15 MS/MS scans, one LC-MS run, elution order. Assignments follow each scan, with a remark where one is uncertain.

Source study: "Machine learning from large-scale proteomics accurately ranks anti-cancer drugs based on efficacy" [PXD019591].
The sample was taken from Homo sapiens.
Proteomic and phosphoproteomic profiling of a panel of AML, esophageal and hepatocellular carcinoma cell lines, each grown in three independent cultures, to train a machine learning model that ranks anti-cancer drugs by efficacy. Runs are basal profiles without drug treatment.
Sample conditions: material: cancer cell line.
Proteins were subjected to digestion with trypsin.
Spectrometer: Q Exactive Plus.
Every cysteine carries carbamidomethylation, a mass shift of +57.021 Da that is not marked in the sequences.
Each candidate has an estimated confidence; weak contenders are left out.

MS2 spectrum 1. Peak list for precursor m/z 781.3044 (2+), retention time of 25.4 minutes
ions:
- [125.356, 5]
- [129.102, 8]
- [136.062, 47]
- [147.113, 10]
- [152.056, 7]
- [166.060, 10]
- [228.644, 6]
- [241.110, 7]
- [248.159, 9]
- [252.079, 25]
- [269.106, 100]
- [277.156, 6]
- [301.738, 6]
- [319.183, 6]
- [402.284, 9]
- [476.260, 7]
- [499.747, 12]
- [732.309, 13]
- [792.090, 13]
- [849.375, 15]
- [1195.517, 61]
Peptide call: MHSTGTGS(ph)SCDLTK, about even; or MHSTGTGSS(ph)CDLTK, about even
The peaks do not settle the modification site.
Peak identities (top candidate):
y1-H2O: 129.102
y1: 147.113
a2: 241.110
y2: 248.159
b2: 269.106
p-H3PO4²⁺: 732.309
y8-H3PO4: 849.375
y12-H3PO4: 1195.517

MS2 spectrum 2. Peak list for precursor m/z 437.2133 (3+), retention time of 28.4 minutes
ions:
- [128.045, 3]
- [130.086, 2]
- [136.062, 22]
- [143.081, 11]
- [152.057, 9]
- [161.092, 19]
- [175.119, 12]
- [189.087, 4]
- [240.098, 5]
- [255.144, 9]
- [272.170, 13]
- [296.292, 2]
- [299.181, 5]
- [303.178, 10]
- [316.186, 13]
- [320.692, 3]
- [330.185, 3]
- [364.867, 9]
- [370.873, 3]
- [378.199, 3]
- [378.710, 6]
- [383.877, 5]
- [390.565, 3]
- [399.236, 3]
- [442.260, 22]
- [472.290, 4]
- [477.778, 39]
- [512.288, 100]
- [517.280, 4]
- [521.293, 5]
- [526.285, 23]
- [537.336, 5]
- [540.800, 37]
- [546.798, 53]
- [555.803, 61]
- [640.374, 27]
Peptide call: TSS(ph)ASRPASLPR, highly likely
Backbone bonds with an ion: 7 of 11
Peak identities:
a2: 161.092
y1: 175.119
b2: 189.087
y2-NH3: 255.144
y2: 272.170
y6²⁺: 320.692
y8²⁺: 442.260
y4: 472.290
y9²⁺: 477.778
y10-H3PO4²⁺: 512.288
y11-H3PO4²⁺: 555.803
y6: 640.374

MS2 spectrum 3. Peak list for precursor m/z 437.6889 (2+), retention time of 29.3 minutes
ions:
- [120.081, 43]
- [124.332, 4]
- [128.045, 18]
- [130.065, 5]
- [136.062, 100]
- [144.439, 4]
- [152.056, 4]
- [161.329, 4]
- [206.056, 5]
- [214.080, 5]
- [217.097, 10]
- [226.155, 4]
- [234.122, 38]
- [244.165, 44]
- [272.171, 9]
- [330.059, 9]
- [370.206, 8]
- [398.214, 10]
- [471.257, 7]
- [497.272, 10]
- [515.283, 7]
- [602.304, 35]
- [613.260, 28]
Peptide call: NFTTS(ph)PK, about even; or NFT(ph)TSPK, less likely; or NFTT(ph)SPK, less likely
The peaks do not settle the modification site.
Peak identities (top candidate):
imm(F): 120.081
y2-H2O: 226.155
a2: 234.122
y2: 244.165
y5-H3PO4: 515.283
y5: 613.260

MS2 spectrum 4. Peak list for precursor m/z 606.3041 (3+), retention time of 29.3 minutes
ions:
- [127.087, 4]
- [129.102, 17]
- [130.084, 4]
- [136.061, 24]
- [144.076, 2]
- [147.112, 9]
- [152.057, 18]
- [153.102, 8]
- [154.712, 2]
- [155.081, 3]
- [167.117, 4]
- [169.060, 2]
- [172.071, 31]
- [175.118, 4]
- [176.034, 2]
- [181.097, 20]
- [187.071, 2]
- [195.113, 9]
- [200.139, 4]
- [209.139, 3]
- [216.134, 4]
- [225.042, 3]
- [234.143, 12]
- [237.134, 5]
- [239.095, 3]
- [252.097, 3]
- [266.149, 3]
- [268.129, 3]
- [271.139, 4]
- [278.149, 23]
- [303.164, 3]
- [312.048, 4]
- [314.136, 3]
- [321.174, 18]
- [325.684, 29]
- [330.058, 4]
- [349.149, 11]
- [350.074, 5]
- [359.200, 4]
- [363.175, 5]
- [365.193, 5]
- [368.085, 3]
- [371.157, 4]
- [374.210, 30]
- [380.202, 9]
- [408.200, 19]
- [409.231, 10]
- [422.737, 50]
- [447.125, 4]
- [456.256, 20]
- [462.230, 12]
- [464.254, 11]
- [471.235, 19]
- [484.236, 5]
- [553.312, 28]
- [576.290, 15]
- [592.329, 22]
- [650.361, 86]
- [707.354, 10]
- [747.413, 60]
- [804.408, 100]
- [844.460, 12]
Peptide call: KDTWT(ph)KVDIPSPPPR, less likely; or KDT(ph)WTKVDIPSPPPR, less likely
The peaks do not settle the modification site.
Peak identities (top candidate):
y1: 175.118
a2: 216.134
y6²⁺: 325.684
y5: 553.312
y6: 650.361

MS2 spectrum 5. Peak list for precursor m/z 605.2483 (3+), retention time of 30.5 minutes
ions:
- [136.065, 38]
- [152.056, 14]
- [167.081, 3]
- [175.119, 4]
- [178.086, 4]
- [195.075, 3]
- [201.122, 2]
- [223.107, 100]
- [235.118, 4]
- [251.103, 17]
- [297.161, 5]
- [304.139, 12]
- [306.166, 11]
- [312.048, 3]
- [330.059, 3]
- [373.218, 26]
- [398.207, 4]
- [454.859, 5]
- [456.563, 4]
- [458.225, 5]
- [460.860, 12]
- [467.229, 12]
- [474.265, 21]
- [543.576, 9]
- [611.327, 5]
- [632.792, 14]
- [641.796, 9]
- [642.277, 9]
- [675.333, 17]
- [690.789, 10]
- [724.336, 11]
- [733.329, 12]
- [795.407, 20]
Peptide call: SYIS(ph)PHSS(ph)PSHTPTR, more likely than not; or SYIS(ph)PHS(ph)SPSHTPTR, less likely
The peaks do not settle the modification site.
Peak identities (top candidate):
y1: 175.119
a2: 223.107
int PH: 235.118
b2: 251.103
y5-H2O²⁺: 297.161
y5²⁺: 306.166
y3: 373.218
y7²⁺: 398.207
y4: 474.265
y5: 611.327
y11²⁺: 642.277
y13-H3PO4²⁺: 733.329
y7: 795.407

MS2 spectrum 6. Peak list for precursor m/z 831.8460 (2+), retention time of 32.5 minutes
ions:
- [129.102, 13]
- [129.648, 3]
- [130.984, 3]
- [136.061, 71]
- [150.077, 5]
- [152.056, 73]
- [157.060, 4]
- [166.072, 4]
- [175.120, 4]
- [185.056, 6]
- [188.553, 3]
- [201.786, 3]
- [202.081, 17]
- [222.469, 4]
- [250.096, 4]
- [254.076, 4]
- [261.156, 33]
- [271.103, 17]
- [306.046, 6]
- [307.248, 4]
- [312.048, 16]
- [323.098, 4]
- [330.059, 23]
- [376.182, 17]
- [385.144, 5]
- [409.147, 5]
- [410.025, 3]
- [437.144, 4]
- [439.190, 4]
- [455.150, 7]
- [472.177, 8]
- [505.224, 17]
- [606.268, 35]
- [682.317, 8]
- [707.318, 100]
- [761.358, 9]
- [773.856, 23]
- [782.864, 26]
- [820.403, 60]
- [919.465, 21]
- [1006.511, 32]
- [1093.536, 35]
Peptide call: SNS(ph)NSSSVITTEDNK, more likely than not; or SNSNS(ph)SSVITTEDNK, less likely
The peaks do not settle the modification site.
Peak identities (top candidate):
y1-H2O: 129.102
b2-NH3: 185.056
b2: 202.081
y2: 261.156
b3-H3PO4: 271.103
y3: 376.182
b4-H3PO4: 385.144
b5-H3PO4: 472.177
y4: 505.224
y5: 606.268
y13-H3PO4²⁺: 682.317
y6: 707.318
p-H3PO4²⁺: 782.864
y7: 820.403
y8: 919.465
y9: 1006.511
y10: 1093.536

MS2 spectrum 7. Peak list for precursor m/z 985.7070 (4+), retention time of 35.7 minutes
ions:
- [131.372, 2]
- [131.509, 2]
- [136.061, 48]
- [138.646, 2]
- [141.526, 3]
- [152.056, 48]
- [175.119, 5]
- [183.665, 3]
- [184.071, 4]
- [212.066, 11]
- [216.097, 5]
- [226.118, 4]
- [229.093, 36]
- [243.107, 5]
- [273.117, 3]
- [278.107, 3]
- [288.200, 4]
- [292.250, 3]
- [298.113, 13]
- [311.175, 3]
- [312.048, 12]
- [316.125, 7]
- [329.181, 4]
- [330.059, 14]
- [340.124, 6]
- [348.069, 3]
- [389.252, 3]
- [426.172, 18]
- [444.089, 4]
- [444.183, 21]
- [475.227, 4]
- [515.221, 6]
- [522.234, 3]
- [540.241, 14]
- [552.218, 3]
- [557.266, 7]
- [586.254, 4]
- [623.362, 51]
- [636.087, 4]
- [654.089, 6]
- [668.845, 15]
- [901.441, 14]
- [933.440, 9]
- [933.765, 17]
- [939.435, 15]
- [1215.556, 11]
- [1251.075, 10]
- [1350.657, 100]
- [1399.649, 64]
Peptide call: NNSQIASGQNQPQAAAGSHQLSMGQPHNAAGPS(ph)PHTLR, highly likely
Backbone bonds with an ion: 9 of 37
Peak identities:
y1: 175.119
b2-NH3: 212.066
int SQ: 216.097
int QP: 226.118
b2: 229.093
int QN: 243.107
int SGQ: 273.117
y2: 288.200
b3-H2O: 298.113
b3: 316.125
int SQI: 329.181
y3: 389.252
b4-H2O: 426.172
b4: 444.183
b5-NH3: 540.241
b5: 557.266
y5: 623.362
y13-H3PO4²⁺: 668.845
y27³⁺: 933.440
y27-H3PO4²⁺: 1350.657
y27²⁺: 1399.649

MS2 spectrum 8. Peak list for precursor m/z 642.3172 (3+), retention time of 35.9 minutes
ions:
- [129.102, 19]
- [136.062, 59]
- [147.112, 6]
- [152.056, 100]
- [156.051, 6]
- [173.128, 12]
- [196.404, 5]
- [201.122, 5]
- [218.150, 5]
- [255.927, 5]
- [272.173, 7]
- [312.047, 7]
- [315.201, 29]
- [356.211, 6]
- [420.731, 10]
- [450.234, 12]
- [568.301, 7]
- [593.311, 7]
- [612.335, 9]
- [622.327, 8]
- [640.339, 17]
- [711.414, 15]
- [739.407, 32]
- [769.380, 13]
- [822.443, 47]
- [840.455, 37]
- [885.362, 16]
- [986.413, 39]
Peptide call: ESRPGLVTVTSSQST(ph)PAK, less likely; or ESRPGLVTVTSSQS(ph)TPAK, less likely; or ESRPGLVTVTSS(ph)QSTPAK, less likely; or ESRPGLVTVTS(ph)SQSTPAK, less likely
The peaks do not settle the modification site.
Peak identities (top candidate):
y1-H2O: 129.102
y1: 147.112
y2-NH3: 201.122
y2: 218.150
y3: 315.201
b8²⁺: 420.731
b6-H2O: 622.327
b6: 640.339
a7: 711.414
b7: 739.407
b8-H2O: 822.443
b8: 840.455
y8: 885.362
y9: 986.413

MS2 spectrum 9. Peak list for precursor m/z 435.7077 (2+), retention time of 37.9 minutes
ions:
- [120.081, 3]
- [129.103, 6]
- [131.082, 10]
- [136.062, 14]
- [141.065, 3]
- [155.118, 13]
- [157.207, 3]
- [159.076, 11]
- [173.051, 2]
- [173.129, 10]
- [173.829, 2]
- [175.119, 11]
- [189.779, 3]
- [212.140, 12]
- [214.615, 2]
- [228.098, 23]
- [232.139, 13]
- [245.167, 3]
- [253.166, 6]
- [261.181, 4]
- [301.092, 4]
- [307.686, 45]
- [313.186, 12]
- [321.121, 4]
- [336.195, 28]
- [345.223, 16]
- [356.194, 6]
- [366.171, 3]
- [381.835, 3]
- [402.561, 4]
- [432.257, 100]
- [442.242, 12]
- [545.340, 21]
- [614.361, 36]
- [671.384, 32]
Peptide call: TGS(ph)ISLGR, almost certain
Backbone bonds with an ion: 6 of 7
Peak identities:
a2: 131.082
b2-H2O: 141.065
b2: 159.076
y1: 175.119
b3-H3PO4: 228.098
y2: 232.139
y6-H3PO4²⁺: 307.686
y7-H3PO4²⁺: 336.195
y3: 345.223
y4: 432.257
y5: 545.340
y6-H3PO4: 614.361
y7-H3PO4: 671.384

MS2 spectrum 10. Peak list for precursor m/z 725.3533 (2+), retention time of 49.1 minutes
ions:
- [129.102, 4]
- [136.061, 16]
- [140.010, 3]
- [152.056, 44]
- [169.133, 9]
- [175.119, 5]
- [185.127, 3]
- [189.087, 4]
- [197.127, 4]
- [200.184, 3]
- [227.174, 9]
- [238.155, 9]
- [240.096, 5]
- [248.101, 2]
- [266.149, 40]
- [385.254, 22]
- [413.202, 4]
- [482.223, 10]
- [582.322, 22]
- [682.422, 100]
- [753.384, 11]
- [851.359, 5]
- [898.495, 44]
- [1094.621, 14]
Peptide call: STS(ph)PVTDPSIPIR, almost certain
Backbone bonds with an ion: 6 of 12
Peak identities:
int PV-CO: 169.133
y1: 175.119
b2: 189.087
int PV: 197.127
y3: 385.254
int PVTD: 413.202
y11-H3PO4²⁺: 582.322
y6: 682.422
y8: 898.495
y10: 1094.621

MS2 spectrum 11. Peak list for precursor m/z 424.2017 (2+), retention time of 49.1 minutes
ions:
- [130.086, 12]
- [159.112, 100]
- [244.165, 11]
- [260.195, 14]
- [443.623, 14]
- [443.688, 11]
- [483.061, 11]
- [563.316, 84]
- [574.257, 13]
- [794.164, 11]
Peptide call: SVS(ph)FSLK, about even; or SVSFS(ph)LK, less likely
The peaks do not settle the modification site.
Peak identities (top candidate):
y1-NH3: 130.086
a2: 159.112
y2: 260.195
y5-H3PO4: 563.316

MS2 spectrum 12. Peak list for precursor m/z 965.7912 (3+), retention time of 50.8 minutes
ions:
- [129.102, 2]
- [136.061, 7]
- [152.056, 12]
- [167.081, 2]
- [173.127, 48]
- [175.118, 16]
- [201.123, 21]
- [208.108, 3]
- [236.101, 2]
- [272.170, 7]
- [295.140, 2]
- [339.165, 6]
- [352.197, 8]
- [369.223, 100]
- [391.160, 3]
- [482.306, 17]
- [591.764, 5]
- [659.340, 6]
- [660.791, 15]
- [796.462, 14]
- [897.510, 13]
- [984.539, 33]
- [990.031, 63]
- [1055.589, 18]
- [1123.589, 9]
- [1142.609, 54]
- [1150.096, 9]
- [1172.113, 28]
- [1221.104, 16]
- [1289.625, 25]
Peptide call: TVSS(ph)PPTS(ph)PRPGSAATVSASTSNIIPPR, more likely than not; or TVS(ph)SPPTS(ph)PRPGSAATVSASTSNIIPPR, less likely
The peaks do not settle the modification site.
Peak identities (top candidate):
a2: 173.127
y1: 175.118
b2: 201.123
y2: 272.170
y3-NH3: 352.197
y3: 369.223
y4: 482.306
y7: 796.462
y8: 897.510
y9: 984.539
y20²⁺: 990.031
y23-H3PO4²⁺: 1123.589
y11: 1142.609
y24-H3PO4²⁺: 1172.113
y24²⁺: 1221.104

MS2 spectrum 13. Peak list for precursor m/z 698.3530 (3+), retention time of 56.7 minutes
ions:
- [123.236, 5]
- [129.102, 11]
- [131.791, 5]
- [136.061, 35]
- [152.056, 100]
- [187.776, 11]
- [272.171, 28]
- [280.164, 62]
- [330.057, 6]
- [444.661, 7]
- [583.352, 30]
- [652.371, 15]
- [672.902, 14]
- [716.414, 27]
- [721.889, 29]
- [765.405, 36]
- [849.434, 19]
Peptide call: VSS(ph)PLSPLSPGIKS(ph)PTIPR, more likely than not; or VS(ph)SPLSPLSPGIKS(ph)PTIPR, less likely
The peaks do not settle the modification site.
Peak identities (top candidate):
y2: 272.171
y5: 583.352
y6-H3PO4: 652.371
y13-H3PO4²⁺: 672.902
y14-H3PO4²⁺: 716.414
y13²⁺: 721.889
y14²⁺: 765.405

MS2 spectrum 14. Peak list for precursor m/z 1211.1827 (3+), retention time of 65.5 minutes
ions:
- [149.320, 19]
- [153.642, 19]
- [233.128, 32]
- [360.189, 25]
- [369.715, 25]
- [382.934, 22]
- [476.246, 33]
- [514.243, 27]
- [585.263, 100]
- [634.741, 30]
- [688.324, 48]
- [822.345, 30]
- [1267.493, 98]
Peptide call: LIPLDEECSMDETPYVETLEPGGSGGS(ph)PDGAGGSK, about even; or LIPLDEECSMDETPYVETLEPGGS(ph)GGSPDGAGGSK, less likely
The peaks do not settle the modification site.
Peak identities (top candidate):
int PYV: 360.189
y6: 476.246
y15-H3PO4²⁺: 585.263
y8: 688.324
y15: 1267.493

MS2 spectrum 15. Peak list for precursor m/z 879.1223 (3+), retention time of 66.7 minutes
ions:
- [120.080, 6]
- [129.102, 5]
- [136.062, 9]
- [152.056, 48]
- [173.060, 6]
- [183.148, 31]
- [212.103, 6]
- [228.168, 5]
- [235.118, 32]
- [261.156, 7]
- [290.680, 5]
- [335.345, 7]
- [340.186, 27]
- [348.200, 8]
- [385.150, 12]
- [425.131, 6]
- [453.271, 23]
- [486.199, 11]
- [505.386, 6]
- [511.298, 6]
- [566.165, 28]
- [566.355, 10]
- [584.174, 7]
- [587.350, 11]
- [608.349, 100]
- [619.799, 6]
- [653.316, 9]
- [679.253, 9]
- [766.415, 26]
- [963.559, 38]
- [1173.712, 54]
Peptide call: (pyro)-QGS(ph)FTIEKPSPNIPIELIPHINK, more likely than not; or (pyro)-QGSFT(ph)IEKPSPNIPIELIPHINK, less likely; or (pyro)-QGSFTIEKPS(ph)PNIPIELIPHINK, less likely
The peaks do not settle the modification site.
Peak identities (top candidate):
imm(F): 120.080
y1-H2O: 129.102
int PN: 212.103
int PH: 235.118
y2: 261.156
int PIE: 340.186
int IPH: 348.200
b4-H3PO4: 385.150
int IPIE: 453.271
b5-H3PO4: 486.199
y4: 511.298
b5-H2O: 566.165
int PIELI: 566.355
b5: 584.174
y10²⁺: 587.350
y5: 608.349
b6-H2O: 679.253
y8: 963.559
y10: 1173.712